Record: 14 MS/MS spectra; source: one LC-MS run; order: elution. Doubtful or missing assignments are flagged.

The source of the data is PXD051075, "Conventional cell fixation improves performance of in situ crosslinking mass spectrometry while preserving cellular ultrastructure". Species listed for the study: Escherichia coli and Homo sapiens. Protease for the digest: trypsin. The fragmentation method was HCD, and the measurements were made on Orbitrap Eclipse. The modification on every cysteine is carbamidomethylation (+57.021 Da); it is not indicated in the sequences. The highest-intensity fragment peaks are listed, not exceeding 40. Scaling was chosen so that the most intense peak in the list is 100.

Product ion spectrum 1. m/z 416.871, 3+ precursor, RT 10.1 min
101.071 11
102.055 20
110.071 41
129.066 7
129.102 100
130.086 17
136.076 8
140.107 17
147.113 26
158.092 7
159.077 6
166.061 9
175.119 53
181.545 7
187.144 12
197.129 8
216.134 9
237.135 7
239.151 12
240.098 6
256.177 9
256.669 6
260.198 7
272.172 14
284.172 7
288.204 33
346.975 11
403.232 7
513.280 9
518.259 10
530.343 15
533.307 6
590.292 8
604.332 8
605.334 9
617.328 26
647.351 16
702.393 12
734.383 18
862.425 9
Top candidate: VGTECGN(+0.98)QKVR (leaning)
What each peak is: 129.10 [a2] | 175.12 [y1] | 102.06 [Imm-E] | 530.34 [y4] | 702.39 [y6] | 101.07 [Imm-Q] | 862.43 [y7] | 256.18 [y2-H2O] | 158.09 [y1-NH3]

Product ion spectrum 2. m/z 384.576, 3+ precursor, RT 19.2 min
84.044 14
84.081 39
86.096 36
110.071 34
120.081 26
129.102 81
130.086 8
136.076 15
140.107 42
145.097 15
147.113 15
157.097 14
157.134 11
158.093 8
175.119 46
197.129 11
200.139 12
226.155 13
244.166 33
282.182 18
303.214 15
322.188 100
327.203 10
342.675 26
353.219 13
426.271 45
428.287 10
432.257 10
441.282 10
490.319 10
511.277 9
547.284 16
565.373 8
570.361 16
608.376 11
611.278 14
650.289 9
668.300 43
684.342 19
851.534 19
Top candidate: TAKPK(+56.03)AAK(+56.03)PK (fairly confident)
What each peak is: 129.10 [y1-H2O] | 426.27 [y7++] | 84.08 [Imm-K-NH3] | 244.17 [y2] | 851.53 [y7] | 570.36 [y5] | 147.11 [y1] | 145.10 [a2] | 226.16 [y2-H2O] | 353.22 [internal PK(+56.03)A] | 608.38 [internal PK(+56.03)AAK(+56.03)] | 490.32 [y8++] | 327.20 [b6++] | 428.29 [y3] | 130.09 [y1-NH3]

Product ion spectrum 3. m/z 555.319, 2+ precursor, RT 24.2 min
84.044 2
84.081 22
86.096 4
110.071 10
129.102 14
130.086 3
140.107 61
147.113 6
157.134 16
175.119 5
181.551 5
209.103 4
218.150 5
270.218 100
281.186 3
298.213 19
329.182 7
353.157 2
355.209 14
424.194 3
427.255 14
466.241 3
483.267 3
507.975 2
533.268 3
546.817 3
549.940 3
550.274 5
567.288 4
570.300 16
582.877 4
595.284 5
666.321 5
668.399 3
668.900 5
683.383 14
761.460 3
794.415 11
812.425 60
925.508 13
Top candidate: K(+56.03)IEISQHAK (fairly confident)
What each peak is: 270.22 [a2] | 812.43 [y7] | 84.08 [Imm-K-NH3] | 298.21 [b2] | 570.30 [y5] | 157.13 [a1] | 427.26 [b3] | 355.21 [y3] | 129.10 [y1-H2O] | 683.38 [y6] | 925.51 [y8] | 794.42 [y7-H2O] | 110.07 [Imm-H] | 329.18 [internal ISQ] | 147.11 [y1] | 218.15 [y2] | 209.10 [internal HA] | 86.10 [Imm-L/I] | 281.19 [b2-NH3] | 466.24 [y4-NH3] | 130.09 [y1-NH3] | 424.19 [internal SQHA] | 483.27 [y4] | 353.16 [internal SQH] | 84.04 [Imm-E-H2O]

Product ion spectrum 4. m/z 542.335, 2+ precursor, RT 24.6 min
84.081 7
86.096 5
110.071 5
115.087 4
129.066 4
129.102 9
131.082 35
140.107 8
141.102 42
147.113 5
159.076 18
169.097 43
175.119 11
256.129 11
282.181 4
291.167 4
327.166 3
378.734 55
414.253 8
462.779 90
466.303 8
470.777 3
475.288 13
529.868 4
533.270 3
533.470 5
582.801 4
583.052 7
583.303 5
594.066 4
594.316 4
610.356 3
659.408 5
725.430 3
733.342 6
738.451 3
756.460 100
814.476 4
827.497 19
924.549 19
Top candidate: LREQVVK(+56.03)R (tentative)
What each peak is: 175.12 [y1] | 86.10 [Imm-L/I] | 814.48 [y6] | 725.43 [b6]

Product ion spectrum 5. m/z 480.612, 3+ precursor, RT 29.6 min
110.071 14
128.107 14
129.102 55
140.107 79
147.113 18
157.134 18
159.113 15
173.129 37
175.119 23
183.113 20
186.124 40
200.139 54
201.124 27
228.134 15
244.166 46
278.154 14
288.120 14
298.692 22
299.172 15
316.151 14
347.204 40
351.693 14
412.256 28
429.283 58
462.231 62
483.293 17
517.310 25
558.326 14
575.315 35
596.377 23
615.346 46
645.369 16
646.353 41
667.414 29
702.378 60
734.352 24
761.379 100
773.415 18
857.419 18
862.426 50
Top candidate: LNK(+56.03)K(+56.03)AASGEGKPK (fairly confident)
What each peak is: 702.38 [y7] | 429.28 [y4] | 129.10 [y1-H2O] | 200.14 [a2] | 244.17 [y2] | 615.35 [y6] | 667.41 [b5] | 412.26 [b3] | 596.38 [b4] | 298.69 [b4++] | 147.11 [y1] | 773.42 [y8] | 483.29 [internal NK(+56.03)K(+56.03)] | 228.13 [b2] | 299.17 [y6-H2O++] | 558.33 [y5] | 351.69 [y7++]

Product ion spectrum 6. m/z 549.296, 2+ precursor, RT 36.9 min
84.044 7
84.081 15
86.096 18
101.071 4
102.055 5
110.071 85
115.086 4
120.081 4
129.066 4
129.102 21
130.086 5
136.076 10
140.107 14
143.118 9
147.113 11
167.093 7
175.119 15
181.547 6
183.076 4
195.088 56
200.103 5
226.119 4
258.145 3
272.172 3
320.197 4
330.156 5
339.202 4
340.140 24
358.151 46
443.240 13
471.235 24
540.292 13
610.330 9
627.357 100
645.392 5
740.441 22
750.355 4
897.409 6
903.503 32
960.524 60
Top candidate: HGYIPGK(+56.03)NR (fairly confident)
What each peak is: 627.36 [y5] | 110.07 [Imm-H] | 960.52 [y8] | 195.09 [b2] | 358.15 [b3] | 903.50 [y7] | 340.14 [b3-H2O] | 471.24 [b4] | 740.44 [y6] | 86.10 [Imm-L/I] | 175.12 [y1] | 443.24 [a4] | 540.29 [prec-H2O++] | 136.08 [Imm-Y] | 610.33 [y5-NH3] | 167.09 [a2] | 330.16 [a3] | 339.20 [internal PGK(+56.03)]

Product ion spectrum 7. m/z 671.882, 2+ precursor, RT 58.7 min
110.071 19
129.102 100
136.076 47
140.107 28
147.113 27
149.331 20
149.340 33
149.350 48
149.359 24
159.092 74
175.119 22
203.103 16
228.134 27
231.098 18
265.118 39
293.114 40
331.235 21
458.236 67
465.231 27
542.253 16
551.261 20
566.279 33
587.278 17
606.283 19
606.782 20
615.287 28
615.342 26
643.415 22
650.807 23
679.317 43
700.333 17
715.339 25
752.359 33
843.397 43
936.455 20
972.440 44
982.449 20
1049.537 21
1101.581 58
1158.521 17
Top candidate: LKDDEVAQLK(+56.03)K (tentative)
What each peak is: 129.10 [y1-H2O] | 1101.58 [y9] | 147.11 [y1] | 615.34 [y10++] | 643.42 [y5] | 331.24 [y2]

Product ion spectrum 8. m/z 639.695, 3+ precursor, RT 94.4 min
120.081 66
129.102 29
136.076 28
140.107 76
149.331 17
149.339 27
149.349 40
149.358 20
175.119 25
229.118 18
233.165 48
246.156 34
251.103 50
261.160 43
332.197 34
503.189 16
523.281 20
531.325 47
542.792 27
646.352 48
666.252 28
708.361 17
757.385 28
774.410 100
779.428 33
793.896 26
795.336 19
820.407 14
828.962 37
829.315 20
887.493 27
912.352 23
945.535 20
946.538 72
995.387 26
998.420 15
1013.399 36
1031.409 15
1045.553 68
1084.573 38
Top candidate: IFVGTK(+56.03)GIPHLVTHDAR (doubtful)
What each peak is: 1045.55 [y9] | 120.08 [Imm-F] | 233.17 [a2] | 261.16 [b2] | 828.96 [y15++] | 246.16 [y2] | 779.43 [y14++] | 175.12 [y1] | 523.28 [y9++]

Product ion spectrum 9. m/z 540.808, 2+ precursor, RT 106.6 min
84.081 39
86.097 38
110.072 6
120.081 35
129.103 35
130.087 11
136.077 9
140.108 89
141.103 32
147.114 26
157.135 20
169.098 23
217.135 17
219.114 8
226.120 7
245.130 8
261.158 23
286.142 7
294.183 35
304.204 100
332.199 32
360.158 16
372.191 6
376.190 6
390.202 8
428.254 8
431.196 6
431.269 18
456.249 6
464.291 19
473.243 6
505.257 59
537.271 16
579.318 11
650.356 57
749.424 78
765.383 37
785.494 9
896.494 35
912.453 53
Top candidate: K(+56.03)FVADGIFK (fairly confident)
What each peak is: 304.20 [a2] | 749.42 [y7] | 650.36 [y6] | 84.08 [Imm-K-NH3] | 86.10 [Imm-L/I] | 120.08 [Imm-F] | 896.49 [y8] | 294.18 [y2] | 129.10 [y1-H2O] | 332.20 [b2] | 147.11 [y1] | 157.14 [a1] | 464.29 [y4] | 431.27 [b3] | 130.09 [y1-NH3] | 579.32 [y5] | 286.14 [internal VAD]

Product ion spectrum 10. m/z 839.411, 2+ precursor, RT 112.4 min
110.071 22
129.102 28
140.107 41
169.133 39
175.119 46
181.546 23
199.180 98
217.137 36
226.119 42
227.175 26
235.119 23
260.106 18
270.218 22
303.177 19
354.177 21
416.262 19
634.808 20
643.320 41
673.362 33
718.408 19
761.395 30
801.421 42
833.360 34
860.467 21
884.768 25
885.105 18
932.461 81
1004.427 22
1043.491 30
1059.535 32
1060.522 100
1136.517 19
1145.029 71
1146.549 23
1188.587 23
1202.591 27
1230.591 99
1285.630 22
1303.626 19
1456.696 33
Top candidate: K(+56.03)LCLNICVGESGDR via the M+1 peak (doubtful); GFRWSSCLSRHQR via the M+1 peak (doubtful)
Different peptides fit this precursor.
What each peak is for the leading candidate: 175.12 [y1] | 270.22 [a2]

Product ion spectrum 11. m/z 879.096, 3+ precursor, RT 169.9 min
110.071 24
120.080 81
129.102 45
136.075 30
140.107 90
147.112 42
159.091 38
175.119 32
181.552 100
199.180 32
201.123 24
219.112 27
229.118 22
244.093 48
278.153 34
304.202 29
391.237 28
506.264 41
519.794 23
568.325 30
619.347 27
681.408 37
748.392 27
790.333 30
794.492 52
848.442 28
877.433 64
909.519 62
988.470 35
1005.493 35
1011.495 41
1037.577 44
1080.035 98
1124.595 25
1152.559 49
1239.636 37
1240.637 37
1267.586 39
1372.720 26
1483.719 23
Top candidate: K(+56.03)FVHLLDQSDQDFQEELDLMK via the M+1 peak (leaning)
What each peak is: 120.08 [Imm-F] | 877.43 [y7] | 909.52 [b7] | 794.49 [b6] | 1152.56 [y9] | 244.09 [internal DQ] | 129.10 [y1-H2O] | 1037.58 [b8] | 147.11 [y1] | 506.26 [y4] | 1267.59 [y10] | 1240.64 [b10 isotope] | 681.41 [b5] | 1239.64 [b10] | 1005.49 [y8] | 988.47 [y8-NH3] | 278.15 [y2] | 568.33 [b4] | 304.20 [a2] | 391.24 [y3] | 619.35 [y5] | 748.39 [y6] | 110.07 [Imm-H] | 201.12 [internal LD-CO] | 229.12 [internal LD]

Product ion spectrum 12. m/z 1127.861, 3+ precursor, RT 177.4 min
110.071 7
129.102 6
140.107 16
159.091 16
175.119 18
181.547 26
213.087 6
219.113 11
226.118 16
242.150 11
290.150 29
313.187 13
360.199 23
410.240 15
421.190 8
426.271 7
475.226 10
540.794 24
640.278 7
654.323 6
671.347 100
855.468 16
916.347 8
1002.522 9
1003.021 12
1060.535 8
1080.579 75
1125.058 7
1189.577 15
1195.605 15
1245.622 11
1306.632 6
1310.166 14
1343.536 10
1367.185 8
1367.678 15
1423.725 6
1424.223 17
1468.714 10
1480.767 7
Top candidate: ALGALVDSCAPGLCPDWESWDPQK(+56.03)PVDNAR via the M+1 peak (tentative)
What each peak is: 671.35 [y6] | 1080.58 [y9] | 540.79 [y9++] | 360.20 [y3] | 175.12 [y1] | 159.09 [Imm-W] | 855.47 [y7] | 226.12 [internal PQ] | 410.24 [internal PQK(+56.03)] | 1195.61 [y10] | 313.19 [b4] | 242.15 [b3] | 1468.71 [y12] | 475.23 [y4] | 426.27 [b5] | 640.28 [internal PGLCPD] | 654.32 [y6-NH3] | 213.09 [internal PD]

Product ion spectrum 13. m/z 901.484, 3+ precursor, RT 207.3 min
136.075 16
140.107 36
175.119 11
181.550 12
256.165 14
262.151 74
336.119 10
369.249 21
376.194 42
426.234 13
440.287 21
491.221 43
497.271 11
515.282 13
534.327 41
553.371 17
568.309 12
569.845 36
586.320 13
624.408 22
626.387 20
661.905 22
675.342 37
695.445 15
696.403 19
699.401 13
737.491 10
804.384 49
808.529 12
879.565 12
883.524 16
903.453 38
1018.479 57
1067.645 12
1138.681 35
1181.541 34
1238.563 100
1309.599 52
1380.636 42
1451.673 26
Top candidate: none found

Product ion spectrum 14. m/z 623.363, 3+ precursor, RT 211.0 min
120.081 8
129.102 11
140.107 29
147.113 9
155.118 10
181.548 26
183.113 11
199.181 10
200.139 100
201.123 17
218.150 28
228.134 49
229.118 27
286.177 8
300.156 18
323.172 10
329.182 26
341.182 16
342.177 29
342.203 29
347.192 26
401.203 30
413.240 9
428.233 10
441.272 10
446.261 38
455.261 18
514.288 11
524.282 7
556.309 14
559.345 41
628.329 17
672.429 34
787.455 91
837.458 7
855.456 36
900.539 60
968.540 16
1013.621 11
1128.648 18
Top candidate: NINITK(+56.03)DLLDLLVEAK (fairly confident)
What each peak is: 200.14 [a2] | 787.46 [y7] | 900.54 [y8] | 228.13 [b2] | 559.35 [y5] | 446.26 [y4] | 855.46 [b7] | 672.43 [y6] | 401.20 [internal TK(+56.03)D] | 342.20 [internal DLL] | 342.18 [b3] | 218.15 [y2] | 229.12 [internal DL] | 347.19 [y3] | 329.18 [y3-H2O] | 300.16 [internal K(+56.03)D] | 1128.65 [y10] | 455.26 [b4] | 201.12 [y2-NH3] | 968.54 [b8] | 556.31 [b5] | 1013.62 [y9] | 129.10 [y1-H2O] | 514.29 [internal ITK(+56.03)D] | 441.27 [internal DLLV] | 428.23 [b7++] | 413.24 [internal K(+56.03)DL] | 147.11 [y1] | 286.18 [internal TK(+56.03)]